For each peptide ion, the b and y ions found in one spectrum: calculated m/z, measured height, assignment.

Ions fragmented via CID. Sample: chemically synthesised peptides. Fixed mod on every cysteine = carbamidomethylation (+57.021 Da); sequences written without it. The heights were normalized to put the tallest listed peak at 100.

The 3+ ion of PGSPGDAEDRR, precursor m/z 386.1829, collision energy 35
155.081 11 b2
166.114 30 y2(2+)
175.119 5 y1
223.627 18 y3(2+)
242.114 11 b3
288.148 1 y4(2+)
323.667 80 y5(2+)
331.220 10 y2
339.166 2 b4
381.180 1 y6(2+)
396.188 1 b5
409.691 7 y7(2+)
446.247 1 y3
458.218 55 y8(2+)
491.715 2 b10(2+)
501.734 28 y9(2+)
511.215 16 b6
530.244 100 y10(2+)
575.290 1 y4
582.252 1 b7
646.327 1 y5
711.294 2 b8
761.354 1 y6
826.321 6 b9

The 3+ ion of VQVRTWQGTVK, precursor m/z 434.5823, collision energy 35
147.113 1 y1
228.134 16 b2
242.156 1 b4(2+)
246.181 1 y2
266.658 1 y5(2+)
292.679 1 b5(2+)
327.203 2 b3
347.229 1 y3
359.698 1 y6(2+)
385.719 2 b6(2+)
404.250 5 y4
410.222 1 y7(2+)
449.748 2 b7(2+)
478.259 1 b8(2+)
483.304 1 b4
488.272 13 y8(2+)
528.783 6 b9(2+)
532.309 4 y5
537.806 100 y9(2+)
578.317 1 b10(2+)
584.352 1 b5
601.836 48 y10(2+)
718.388 1 y6
770.431 1 b6
819.436 1 y7
898.489 1 b7
1056.558 1 b9

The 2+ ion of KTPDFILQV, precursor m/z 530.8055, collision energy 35
230.150 6 b2
246.145 12 y2
295.153 1 b5(2+)
327.203 1 b3
359.229 21 y3
408.237 27 b7(2+)
442.230 5 b4
472.266 100 b8(2+)
472.313 100 y4
589.298 9 b5
619.381 3 y5
702.382 42 b6
734.408 1 y6
815.466 45 b7
831.461 13 y7
932.509 1 y8
943.525 22 b8

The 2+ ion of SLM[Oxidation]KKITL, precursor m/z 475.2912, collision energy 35
201.123 24 b2
233.150 37 y2
302.678 1 b5(2+)
346.234 5 y3
348.159 7 b3
359.220 8 b6(2+)
375.233 100 y6(2+)
409.744 56 b7(2+)
431.775 19 y7(2+)
476.254 1 b4
602.424 35 y5
604.349 16 b5
717.433 39 b6
749.459 39 y6
818.480 5 b7
862.543 1 y7

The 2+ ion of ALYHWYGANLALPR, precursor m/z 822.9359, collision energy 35
272.172 10 y2
348.192 1 b3
385.256 11 y3
446.211 1 b7(2+)
456.293 6 y4
481.730 1 b8(2+)
485.251 17 b4
569.377 4 y5
580.814 2 y10(2+)
630.812 1 b11(2+)
649.344 57 y11(2+)
671.330 38 b5
683.420 9 y6
687.354 1 b12(2+)
730.875 26 y12(2+)
735.880 1 b13(2+)
754.457 7 y7
787.417 5 y13(2+)
811.478 51 y8
834.393 18 b6
891.415 6 b7
962.452 6 b8
974.542 100 y9
1076.495 5 b9
1160.621 77 y10
1189.579 8 b10
1260.616 16 b11
1297.680 8 y11
1373.700 22 b12
1460.743 1 y12
1470.753 1 b13

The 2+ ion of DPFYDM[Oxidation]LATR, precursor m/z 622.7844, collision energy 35
175.119 1 y1
213.087 6 b2
276.167 15 y2
304.165 1 y5(2+)
347.204 16 y3
360.155 39 b3
443.210 3 y7(2+)
460.288 11 y4
516.745 70 y8(2+)
523.219 28 b4
565.271 47 y9(2+)
607.323 21 y5
638.246 8 b5
722.350 100 y6
785.281 6 b6
885.413 85 y7
898.365 11 b7
969.402 16 b8
1032.482 25 y8
1070.450 5 b9
1129.535 1 y9